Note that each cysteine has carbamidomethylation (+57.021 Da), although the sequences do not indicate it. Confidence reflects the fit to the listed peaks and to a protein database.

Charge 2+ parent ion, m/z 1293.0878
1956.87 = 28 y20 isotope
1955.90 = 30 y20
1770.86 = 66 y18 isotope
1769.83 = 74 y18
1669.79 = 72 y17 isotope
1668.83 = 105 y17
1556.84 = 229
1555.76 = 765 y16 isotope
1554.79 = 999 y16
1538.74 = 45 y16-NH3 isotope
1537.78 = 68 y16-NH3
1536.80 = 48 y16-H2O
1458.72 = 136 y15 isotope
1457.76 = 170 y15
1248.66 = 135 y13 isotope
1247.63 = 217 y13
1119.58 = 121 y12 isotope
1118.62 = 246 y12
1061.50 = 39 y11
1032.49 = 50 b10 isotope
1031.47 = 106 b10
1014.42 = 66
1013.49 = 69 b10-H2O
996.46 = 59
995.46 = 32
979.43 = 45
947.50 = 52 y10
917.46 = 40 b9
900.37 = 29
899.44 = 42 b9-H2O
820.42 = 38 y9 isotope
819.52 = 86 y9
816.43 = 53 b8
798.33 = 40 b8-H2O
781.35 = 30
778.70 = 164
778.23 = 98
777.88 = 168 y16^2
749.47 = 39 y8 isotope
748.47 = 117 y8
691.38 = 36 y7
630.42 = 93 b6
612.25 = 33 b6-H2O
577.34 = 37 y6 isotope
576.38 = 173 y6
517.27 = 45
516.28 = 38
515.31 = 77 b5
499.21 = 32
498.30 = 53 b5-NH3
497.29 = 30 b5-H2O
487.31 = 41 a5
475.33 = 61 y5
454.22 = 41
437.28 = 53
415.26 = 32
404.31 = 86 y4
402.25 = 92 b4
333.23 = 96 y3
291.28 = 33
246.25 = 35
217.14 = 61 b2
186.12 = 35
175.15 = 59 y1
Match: SEGQLN(+0.98)GETNPPIEGNQAGDTAASAR, probability 98%
Modifications: deamidation on N6
Molecular formula: C103H165N33O45
Precursor error: -1.0 ppm
Explained intensity: 83%
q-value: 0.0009
Taxon: Mus musculus

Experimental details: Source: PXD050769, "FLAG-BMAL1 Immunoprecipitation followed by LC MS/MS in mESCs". Taxon: Mus musculus. Experimental condition: strain: embryonic stem cells; material: nuclear extract; genotype: FLAG-BMAL1 expressing; treatment: anti-FLAG immunoprecipitation; extract: anti-FLAG pull-down, on-bead tryptic digest. The protease here was trypsin. Instrument used: LTQ Orbitrap. Fragmentation used: HCD. Fragments were measured at unit resolution, so match them within 0.5 m/z.